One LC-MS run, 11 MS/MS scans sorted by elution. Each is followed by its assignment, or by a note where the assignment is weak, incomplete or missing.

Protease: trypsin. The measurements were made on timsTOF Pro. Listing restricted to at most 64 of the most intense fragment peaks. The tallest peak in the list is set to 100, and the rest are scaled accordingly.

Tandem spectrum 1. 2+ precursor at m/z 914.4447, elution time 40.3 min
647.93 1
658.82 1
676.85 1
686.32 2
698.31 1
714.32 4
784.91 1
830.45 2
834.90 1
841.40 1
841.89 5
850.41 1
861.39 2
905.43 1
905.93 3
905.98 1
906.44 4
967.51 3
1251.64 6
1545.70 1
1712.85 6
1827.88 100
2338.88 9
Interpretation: DFQSVHFHGQTFLHK
How sure: 0.90
Molecular formula: C85H118N24O22
Intensity explained: 81%
Neutral mass: 1826.875 Da
Stretches of unproven order: F2-V5, G9-H14
Matched peaks:
- 830.45: y(7)
- 967.51: y(8)
- 1251.64: y(10)
- 1712.85: y(14)
- 714.32: b(6)
- 861.39: b(7)
- 841.40: b(14)^2
- 905.43: parent-H2O^2
- 905.93: parent-NH3^2
- 1827.88: parent

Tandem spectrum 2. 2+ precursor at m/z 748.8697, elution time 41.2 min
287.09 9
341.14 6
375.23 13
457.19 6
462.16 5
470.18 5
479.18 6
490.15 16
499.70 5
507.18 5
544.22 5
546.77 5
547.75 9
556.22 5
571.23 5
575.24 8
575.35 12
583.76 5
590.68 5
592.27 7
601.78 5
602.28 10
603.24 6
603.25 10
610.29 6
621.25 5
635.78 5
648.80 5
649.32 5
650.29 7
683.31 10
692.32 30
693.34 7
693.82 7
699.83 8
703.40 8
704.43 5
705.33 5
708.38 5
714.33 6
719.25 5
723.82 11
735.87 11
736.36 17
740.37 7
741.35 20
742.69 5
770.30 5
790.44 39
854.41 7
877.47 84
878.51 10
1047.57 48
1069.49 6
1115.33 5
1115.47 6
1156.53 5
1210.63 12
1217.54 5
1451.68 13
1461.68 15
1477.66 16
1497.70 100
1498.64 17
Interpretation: GDNYGISSQTVVTR
How sure: 0.99
Molecular formula: C62H101N19O24
Intensity explained: 35%
Neutral mass: 1495.725 Da
Stretches of unproven order: G1-N3, T10-V11, V12-R14
Matched peaks:
- 375.23: y(3)
- 575.35: y(5)
- 703.40: y(6)
- 790.44: y(7)
- 877.47: y(8)
- 1047.57: y(10)
- 1210.63: y(11)
- 287.09: b(3)
- 507.18: b(5)
- 490.15: b(5)-NH3
- 603.24: b(6)-NH3
- 479.18: a(5)
- 740.37: parent-NH3^2

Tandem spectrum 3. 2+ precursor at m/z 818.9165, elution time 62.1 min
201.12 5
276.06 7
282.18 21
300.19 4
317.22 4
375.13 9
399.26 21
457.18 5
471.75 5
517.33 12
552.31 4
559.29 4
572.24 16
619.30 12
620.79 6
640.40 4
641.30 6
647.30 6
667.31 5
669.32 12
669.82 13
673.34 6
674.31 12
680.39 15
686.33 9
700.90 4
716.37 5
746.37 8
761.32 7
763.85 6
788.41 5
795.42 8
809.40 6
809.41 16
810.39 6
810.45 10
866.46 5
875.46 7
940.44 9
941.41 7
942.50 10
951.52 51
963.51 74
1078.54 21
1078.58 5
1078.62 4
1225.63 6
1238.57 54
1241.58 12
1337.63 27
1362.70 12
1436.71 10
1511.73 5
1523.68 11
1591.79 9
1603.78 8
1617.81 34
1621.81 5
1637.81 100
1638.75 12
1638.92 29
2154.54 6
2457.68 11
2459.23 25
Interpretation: VTVVC[Carbamidomethyl]DPADYSLVAK
How sure: 0.99
Molecular formula: C72H117N17O24S
Intensity explained: 39%
Neutral mass: 1635.818 Da
Stretches of unproven order: V1-T2, S11-L12, V13-K15
Matched peaks:
- 317.22: y(3)
- 517.33: y(5)
- 680.39: y(6)
- 795.42: y(7)
- 866.46: y(8)
- 963.51: y(9)
- 1078.54: y(10)
- 1238.57: y(11)
- 1337.63: y(12)
- 669.32: y(12)^2
- 1436.71: y(13)
- 201.12: b(2)
- 300.19: b(3)
- 399.26: b(4)
- 559.29: b(5)
- 674.31: b(6)
- 282.18: b(3)-H2O
- 810.39: parent-NH3^2
- 375.13: internal-VC[Carbamidomethyl]D
- 647.30: internal-PADYSL
- 669.82: y(12)^2 isotope

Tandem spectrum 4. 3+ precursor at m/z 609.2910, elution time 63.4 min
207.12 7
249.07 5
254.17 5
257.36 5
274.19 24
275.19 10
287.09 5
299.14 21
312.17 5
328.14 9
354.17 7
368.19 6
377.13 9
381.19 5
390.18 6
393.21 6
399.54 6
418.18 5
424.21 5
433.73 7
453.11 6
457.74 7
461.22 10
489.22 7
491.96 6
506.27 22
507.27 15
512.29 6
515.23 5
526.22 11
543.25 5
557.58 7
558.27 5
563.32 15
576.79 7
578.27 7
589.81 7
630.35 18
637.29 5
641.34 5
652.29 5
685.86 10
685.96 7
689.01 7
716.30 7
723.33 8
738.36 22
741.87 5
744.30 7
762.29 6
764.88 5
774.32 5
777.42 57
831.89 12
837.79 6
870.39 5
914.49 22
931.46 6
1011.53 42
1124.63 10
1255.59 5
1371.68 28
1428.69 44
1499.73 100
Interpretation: YYAGSC[Carbamidomethyl]LPHFIQDVR
How sure: 0.99
Molecular formula: C83H120N22O23S
Intensity explained: 57%
Neutral mass: 1824.851 Da
Stretches of unproven order: S5-C6, I11-D13, V14-R15
Matched peaks:
- 274.19: y(2)
- 630.35: y(5)
- 777.42: y(6)
- 914.49: y(7)
- 457.74: y(7)^2
- 1011.53: y(8)
- 506.27: y(8)^2
- 1124.63: y(9)
- 1371.68: y(11)
- 1428.69: y(12)
- 1499.73: y(13)
- 831.89: y(14)^2
- 741.87: y(13)-NH3^2
- 299.14: a(2)
- 418.18: internal-GSC[Carbamidomethyl]L
- 738.36: internal-PHFIQD

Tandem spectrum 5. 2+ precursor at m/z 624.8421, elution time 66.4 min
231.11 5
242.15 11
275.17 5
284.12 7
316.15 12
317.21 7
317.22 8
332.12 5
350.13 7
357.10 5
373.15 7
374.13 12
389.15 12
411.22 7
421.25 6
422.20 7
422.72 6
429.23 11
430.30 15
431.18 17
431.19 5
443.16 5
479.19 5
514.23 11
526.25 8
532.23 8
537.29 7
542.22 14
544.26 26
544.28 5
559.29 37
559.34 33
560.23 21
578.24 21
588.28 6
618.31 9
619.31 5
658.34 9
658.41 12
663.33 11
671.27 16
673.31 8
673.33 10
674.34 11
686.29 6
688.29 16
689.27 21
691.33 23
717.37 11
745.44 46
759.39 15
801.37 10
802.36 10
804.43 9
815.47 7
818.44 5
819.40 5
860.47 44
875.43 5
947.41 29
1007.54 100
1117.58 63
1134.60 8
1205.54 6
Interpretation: IQFDSVEIIGK
How sure: 0.99
Molecular formula: C57H93N13O18
Intensity explained: 48%
Neutral mass: 1247.670 Da
Stretches of unproven order: I1-Q2, I9-K11
Matched peaks:
- 317.22: y(3)
- 430.30: y(4)
- 559.34: y(5)
- 658.41: y(6)
- 745.44: y(7)
- 860.47: y(8)
- 1007.54: y(9)
- 242.15: b(2)
- 819.40: b(7)
- 1117.58: y(10)-H2O
- 559.29: y(10)-H2O^2
- 673.31: b(6)-NH3
- 801.37: b(7)-H2O
- 802.36: b(7)-NH3
- 316.15: internal-SVE
- 429.23: internal-SVEI
- 431.18: internal-DSVE

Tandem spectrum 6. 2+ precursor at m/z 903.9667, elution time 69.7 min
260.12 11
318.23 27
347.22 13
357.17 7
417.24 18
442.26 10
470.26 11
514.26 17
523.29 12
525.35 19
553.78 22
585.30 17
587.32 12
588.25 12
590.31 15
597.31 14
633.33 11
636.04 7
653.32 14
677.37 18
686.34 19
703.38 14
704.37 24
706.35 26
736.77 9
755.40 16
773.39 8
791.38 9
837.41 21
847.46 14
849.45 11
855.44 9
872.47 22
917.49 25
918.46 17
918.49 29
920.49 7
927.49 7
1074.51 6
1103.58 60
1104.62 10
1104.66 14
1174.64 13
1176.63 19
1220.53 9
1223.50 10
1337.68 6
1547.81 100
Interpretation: STAPIYASVAAAC[Carbamidomethyl]NIAVK
How sure: 0.90
Molecular formula: C79H131N21O25S
Intensity explained: 41%
Neutral mass: 1805.919 Da
Stretches of unproven order: S1-A3, C13-K18
Matched peaks:
- 917.49: y(9)
- 1174.64: y(12)
- 1337.68: y(13)
- 1547.81: y(15)
- 260.12: b(3)
- 357.17: b(4)
- 470.26: b(5)
- 633.33: b(6)
- 704.37: b(7)
- 791.38: b(8)
- 1103.58: b(12)
- 686.34: b(7)-H2O
- 773.39: b(8)-H2O
- 918.49: y(9) isotope

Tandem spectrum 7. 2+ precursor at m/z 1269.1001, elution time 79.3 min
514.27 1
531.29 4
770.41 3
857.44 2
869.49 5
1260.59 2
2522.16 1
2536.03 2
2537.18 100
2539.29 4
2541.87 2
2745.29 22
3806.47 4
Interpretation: VGVFQPAAVSVYEYYDQTNC[Carbamidomethyl]VK
How sure: 0.60
Neutral mass: 2536.186 Da
Matched peaks:
- 531.29: b(5)
- 770.41: b(8)
- 869.49: b(9)
- 514.27: b(5)-NH3
- 1260.59: parent-NH3^2

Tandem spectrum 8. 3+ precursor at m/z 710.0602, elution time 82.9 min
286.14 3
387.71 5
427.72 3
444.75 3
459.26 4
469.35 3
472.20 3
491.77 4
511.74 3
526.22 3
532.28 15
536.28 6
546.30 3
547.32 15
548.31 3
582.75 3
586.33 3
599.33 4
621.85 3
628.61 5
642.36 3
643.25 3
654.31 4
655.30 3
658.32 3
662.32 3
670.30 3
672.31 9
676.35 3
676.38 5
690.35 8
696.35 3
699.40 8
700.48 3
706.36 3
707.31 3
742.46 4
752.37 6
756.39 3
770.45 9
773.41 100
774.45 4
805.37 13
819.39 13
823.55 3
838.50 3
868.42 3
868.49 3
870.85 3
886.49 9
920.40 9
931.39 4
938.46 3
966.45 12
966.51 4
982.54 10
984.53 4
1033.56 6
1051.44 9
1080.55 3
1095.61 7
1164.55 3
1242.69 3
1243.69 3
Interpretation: KPVFIGGAPDLFLPESIATR
How sure: 0.90
Molecular formula: C100H158N24O27
Intensity explained: 47%
Neutral mass: 2127.159 Da
Stretches of unproven order: K1-G7, P9-D10, S16-R20
Matched peaks:
- 547.32: y(5)
- 676.35: y(6)
- 773.41: y(7)
- 886.49: y(8)
- 1033.56: y(9)
- 699.40: b(7)
- 770.45: b(8)
- 982.54: b(10)
- 491.77: b(10)^2
- 1095.61: b(11)
- 548.31: b(11)^2
- 1242.69: b(12)
- 621.85: b(12)^2
- 756.39: y(7)-NH3
- 868.49: y(8)-H2O
- 1243.69: y(11)-H2O
- 742.46: a(8)
Another precursor seems to contribute: KDEADIFFLMDDSGSIGNR, 3+, precursor 710.66. Ions: y(4) 459.26, y(5) 546.30, b(6) 672.31, y(7) 690.35, y(8) 805.37, b(7) 819.39, y(9) 920.40, b(8) 966.45, y(10) 1051.44

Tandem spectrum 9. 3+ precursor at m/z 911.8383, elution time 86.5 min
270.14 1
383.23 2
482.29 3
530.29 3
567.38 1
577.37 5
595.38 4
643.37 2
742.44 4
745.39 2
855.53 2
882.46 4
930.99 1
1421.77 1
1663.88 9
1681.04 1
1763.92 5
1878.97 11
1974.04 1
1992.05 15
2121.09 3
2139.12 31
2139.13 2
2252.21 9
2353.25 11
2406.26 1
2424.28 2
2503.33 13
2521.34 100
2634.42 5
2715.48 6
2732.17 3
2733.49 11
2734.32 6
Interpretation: VLPATIFLNTPNLASVSLHNNQLTR
How sure: 0.90
Molecular formula: C122H201N35O36
Intensity explained: 79%
Neutral mass: 2732.493 Da
Stretches of unproven order: N9-T10, P11-H19, N20-R25
Matched peaks:
- 745.39: y(6)
- 1663.88: y(15)
- 1878.97: y(17)
- 1992.05: y(18)
- 2139.13: y(19)
- 2252.21: y(20)
- 2353.25: y(21)
- 2424.28: y(22)
- 2521.34: y(23)
- 2634.42: y(24)
- 482.29: b(5)
- 595.38: b(6)
- 742.44: b(7)
- 855.53: b(8)
- 930.99: y(17)-H2O^2
- 1974.04: y(18)-H2O
- 2121.09: y(19)-H2O
- 2406.26: y(22)-H2O
- 2503.33: y(23)-H2O
- 577.37: b(6)-H2O
- 567.38: a(6)
- 2733.49: parent
- 270.14: internal-PAT
- 383.23: internal-LPAT
- 530.29: internal-PATIF
- 643.37: internal-PATIFL

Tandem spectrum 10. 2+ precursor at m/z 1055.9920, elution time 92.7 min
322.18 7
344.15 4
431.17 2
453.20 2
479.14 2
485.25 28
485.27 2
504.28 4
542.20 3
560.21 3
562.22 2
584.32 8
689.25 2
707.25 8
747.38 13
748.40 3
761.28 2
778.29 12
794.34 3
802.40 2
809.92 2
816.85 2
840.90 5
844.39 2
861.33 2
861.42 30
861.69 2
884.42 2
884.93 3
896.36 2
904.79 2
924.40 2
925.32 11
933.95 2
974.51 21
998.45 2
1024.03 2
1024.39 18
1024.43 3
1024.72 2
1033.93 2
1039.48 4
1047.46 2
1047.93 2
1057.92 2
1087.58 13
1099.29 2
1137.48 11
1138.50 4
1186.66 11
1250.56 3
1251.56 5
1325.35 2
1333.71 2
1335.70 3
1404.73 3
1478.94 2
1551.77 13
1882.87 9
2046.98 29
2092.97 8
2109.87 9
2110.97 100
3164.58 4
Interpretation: DLDSEM[Oxidation]AM[Oxidation]VLINYVYFR
How sure: 0.99
Molecular formula: C94H143N21O30S2
Intensity explained: 74%
Neutral mass: 2109.969 Da
Stretches of unproven order: D1-L2, F16-R17
Matched peaks:
- 322.18: y(2)
- 485.25: y(3)
- 584.32: y(4)
- 747.38: y(5)
- 861.42: y(6)
- 974.51: y(7)
- 1087.58: y(8)
- 1186.66: y(9)
- 1404.73: y(11)
- 1551.77: y(12)
- 840.90: y(13)^2
- 884.42: y(14)^2
- 1882.87: y(15)
- 344.15: b(3)
- 431.17: b(4)
- 560.21: b(5)
- 707.25: b(6)
- 778.29: b(7)
- 925.32: b(8)
- 1024.39: b(9)
- 1137.48: b(10)
- 1250.56: b(11)
- 844.39: y(6)-NH3
- 542.20: b(5)-H2O
- 861.33: b(8)-CH4SO
- 2110.97: parent
- 479.14: internal-DSEM[Oxidation]
- 504.28: internal-LINY
- 884.93: y(14)^2 isotope

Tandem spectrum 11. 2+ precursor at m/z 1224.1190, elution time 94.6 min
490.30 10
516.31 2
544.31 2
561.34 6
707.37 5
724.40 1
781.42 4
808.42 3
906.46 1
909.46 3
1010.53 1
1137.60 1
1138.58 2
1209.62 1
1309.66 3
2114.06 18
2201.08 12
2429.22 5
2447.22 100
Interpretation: FVSPLYTTDLTAEVEGYAPVFK
How sure: 0.99
Molecular formula: C116H171N23O35
Intensity explained: 96%
Neutral mass: 2446.223 Da
Stretches of unproven order: F1-V2, P4-L5, D9-L10, E13-E15, P19-K22
Matched peaks:
- 490.30: y(4)
- 561.34: y(5)
- 724.40: y(6)
- 781.42: y(7)
- 1138.58: y(10)
- 1209.62: y(11)
- 2114.06: y(19)
- 2201.08: y(20)
- 544.31: b(5)
- 707.37: b(6)
- 808.42: b(7)
- 909.46: b(8)
- 1137.60: b(10)
- 1309.66: b(12)
- 516.31: a(5)
- 2447.22: parent